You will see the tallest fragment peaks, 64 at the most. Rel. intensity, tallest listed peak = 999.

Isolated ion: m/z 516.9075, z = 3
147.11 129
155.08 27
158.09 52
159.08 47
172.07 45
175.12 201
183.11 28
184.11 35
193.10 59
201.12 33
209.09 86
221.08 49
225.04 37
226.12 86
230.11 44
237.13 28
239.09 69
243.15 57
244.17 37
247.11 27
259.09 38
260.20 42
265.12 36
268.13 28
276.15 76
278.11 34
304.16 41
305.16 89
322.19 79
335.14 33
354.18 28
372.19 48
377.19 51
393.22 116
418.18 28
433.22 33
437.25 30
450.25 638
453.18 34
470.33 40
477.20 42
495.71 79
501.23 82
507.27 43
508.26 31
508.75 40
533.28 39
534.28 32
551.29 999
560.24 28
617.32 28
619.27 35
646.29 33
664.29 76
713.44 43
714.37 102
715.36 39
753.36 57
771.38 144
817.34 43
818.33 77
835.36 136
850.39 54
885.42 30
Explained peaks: 551.29: y5, 450.25: y4, 175.12: y1, 771.38: y7, 835.36: b7, 393.22: y3, 305.16: y2-NH3, 226.12: b2-NH3, 501.23: b4, 322.19: y2, 818.33: b7-NH3, 664.29: b5, 276.15: y5++, 753.36: y7-H2O, 243.15: b2, 158.09: y1-NH3, 377.19: y7-H2O++, 372.19: b3, 159.08: TG internal, 172.07: NG internal, 230.11: TGA internal, 817.34: b7-H2O, 533.28: y5-H2O, 259.09: EE internal, 265.12: YT internal, 278.11: YN internal, 433.22: y4-NH3, 335.14: YNG internal, 646.29: b5-H2O, 885.42: y8, 354.18: b3-H2O, 237.13: YT-CO internal, 418.18: b7++, 247.11: YT-H2O internal
Call: NKEEYNGYTGAFR
Posterior probability: 99%
Mods: none
Calculated mass: 1547.7005 Da
Share of listed intensity explained: 72%
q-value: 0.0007
Precursor neutral mass: 1547.701 Da
Termini: one end was not made by the enzyme
Residues the ladder does not order: N1-K2

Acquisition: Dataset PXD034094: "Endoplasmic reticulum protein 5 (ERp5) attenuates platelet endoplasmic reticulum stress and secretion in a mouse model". This one is from Mus musculus. Sample details: genotype: wild type; material: platelet releasate; treatment: thrombin 0.5 U/ml; time: 5 min; sex: male. Protease used: trypsin. MS instrument: Q Exactive HF | fragmentation: HCD.